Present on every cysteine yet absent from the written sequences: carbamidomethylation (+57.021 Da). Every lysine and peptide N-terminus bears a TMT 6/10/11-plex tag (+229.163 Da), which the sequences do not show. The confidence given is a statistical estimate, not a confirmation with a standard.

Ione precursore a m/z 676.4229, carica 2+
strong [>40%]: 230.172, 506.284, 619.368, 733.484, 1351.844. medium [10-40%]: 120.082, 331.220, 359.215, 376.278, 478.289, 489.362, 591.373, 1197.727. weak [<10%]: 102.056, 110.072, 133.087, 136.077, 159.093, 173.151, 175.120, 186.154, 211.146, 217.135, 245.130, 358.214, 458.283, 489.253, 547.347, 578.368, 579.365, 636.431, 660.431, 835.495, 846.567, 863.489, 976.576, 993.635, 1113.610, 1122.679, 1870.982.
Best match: EFLPFIK
Confidence: near certain
Modified residues: only the fixed ones
Precursor error: -0.3 ppm
Protein: Probable extra-cytoplasmic solute receptor,putative component of transport system, tripartite tricarboxylate transport (TTT) family (H16_A3718, Q0K5E7)
Residues: 212-218
Taxon: Cupriavidus necator
Specificity: one end was not made by the enzyme
Interpreted peaks: 376.278 is y(1); 489.362 is y(2); 636.431 is y(3); 733.484 is y(4); 846.567 is y(5); 993.635 is y(6); 359.215 is b(1); 506.284 is b(2); 619.368 is b(3); 863.489 is b(5); 976.576 is b(6); 331.220 is a(1); 478.289 is a(2); 591.373 is a(3); 835.495 is a(5); 1351.844 is prec; 211.146 is LP internal; 217.135 is PF-CO internal; 245.130 is PF internal; 358.214 is FLP internal; 102.056 is E immonium; 120.082 is F immonium; 230.172 is intact tag

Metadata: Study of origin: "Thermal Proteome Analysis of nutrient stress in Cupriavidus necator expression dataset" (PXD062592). Biological source: Cupriavidus necator H16. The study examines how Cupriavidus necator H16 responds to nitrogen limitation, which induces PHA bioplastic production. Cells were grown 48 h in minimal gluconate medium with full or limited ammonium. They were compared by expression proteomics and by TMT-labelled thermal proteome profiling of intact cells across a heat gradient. Sample conditions: strain: H16; material: cells. Proteolysis: trypsin. The measurements were made on Q Exactive. The peak lists were processed by MaxQuant, which moves fragments of known charge to their 1+ m/z.